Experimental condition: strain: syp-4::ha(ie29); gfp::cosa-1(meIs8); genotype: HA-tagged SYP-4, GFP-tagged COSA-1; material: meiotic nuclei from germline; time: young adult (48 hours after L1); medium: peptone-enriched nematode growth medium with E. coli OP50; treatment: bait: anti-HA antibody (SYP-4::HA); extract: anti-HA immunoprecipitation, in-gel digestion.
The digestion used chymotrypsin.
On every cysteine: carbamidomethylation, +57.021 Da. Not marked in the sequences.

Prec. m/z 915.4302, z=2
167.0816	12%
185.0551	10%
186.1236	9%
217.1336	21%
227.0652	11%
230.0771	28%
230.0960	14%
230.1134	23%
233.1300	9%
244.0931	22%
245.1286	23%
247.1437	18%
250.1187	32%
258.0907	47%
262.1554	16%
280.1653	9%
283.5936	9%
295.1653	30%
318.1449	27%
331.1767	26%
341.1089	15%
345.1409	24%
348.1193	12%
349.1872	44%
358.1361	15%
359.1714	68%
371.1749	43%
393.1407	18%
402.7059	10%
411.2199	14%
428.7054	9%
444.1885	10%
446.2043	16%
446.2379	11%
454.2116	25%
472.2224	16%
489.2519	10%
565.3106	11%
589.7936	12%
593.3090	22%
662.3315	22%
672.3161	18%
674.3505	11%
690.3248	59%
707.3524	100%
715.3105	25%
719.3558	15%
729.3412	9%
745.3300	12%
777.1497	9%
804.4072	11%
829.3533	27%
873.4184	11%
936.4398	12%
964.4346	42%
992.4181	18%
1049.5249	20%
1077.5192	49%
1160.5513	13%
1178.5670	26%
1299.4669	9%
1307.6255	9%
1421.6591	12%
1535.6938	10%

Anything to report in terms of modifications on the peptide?
No, none to report.

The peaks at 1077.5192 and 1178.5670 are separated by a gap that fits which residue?
The gap amounts to 101.0478; the matching residue is threonine (T) at residue mass 101.0477.

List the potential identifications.
KGYPFNPCLTQDNYL 99%

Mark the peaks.
mz,ion
186.1236,b2
295.1653,y2
318.1449,internal GYP
331.1767,b3-H2O
345.1409,internal TQD
349.1872,b3
358.1361,internal QDN
359.1714,internal PFN
371.1749,internal PCL
393.1407,internal DNY
402.7059,b7++
446.2379,b4
472.2224,internal PCLT
565.3106,a5
593.3090,b5
690.3248,b6-NH3
707.3524,b6
715.3105,internal PCLTQD
729.3412,internal PFNPCL
804.4072,b7
936.4398,a8
964.4346,b8
1049.5249,a9
1077.5192,b9
1160.5513,b10-H2O
1178.5670,b10
1421.6591,b12
1535.6938,b13

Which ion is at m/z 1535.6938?
Identity of m/z 1535.6938: b13 - the first 13 residues (KGYPFNPCLTQDN), charge 1+.

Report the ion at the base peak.
m/z 707.3524 is b6: the first 6 residues (KGYPFN), charge 1+.